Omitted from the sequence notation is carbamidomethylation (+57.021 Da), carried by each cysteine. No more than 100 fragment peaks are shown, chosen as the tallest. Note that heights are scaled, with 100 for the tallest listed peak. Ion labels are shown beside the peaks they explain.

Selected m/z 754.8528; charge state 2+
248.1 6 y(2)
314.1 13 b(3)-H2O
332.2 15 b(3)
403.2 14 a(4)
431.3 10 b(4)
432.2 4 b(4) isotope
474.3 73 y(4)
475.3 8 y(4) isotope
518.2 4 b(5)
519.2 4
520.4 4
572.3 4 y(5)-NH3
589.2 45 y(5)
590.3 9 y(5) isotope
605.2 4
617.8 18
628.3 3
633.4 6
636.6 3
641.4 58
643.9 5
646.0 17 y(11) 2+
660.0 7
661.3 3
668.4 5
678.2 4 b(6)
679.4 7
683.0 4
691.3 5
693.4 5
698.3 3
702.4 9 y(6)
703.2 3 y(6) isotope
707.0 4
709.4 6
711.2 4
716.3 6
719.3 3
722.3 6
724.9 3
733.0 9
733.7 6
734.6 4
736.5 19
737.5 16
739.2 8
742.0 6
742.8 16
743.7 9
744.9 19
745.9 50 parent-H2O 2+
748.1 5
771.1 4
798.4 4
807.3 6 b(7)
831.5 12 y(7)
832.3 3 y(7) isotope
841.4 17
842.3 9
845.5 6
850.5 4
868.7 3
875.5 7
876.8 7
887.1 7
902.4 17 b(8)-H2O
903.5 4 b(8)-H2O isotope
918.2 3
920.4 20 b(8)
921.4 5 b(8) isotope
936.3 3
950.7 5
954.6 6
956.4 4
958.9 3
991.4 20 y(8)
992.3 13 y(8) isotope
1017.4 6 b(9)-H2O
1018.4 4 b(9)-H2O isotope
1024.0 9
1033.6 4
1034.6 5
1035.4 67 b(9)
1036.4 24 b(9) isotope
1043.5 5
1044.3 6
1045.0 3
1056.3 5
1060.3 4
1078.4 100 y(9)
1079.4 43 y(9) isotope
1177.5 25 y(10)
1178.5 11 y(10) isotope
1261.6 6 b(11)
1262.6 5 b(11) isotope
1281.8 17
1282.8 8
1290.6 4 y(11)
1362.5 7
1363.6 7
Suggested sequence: MSLVSCELDPETK
Confidence in the match: 99%
Competing matches: none in contention
Modified residues: only the fixed ones | Formula: C62H105N15O24S2 | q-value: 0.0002 | Precursor neutral mass: 1507.691 Da

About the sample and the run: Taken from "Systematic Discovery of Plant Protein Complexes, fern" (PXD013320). The origin of the sample is Ceratopteris richardii. Protein cleavage by trypsin. The instrument in this experiment was Orbitrap Fusion. Fragments were measured at unit resolution, so match them within 0.5 m/z.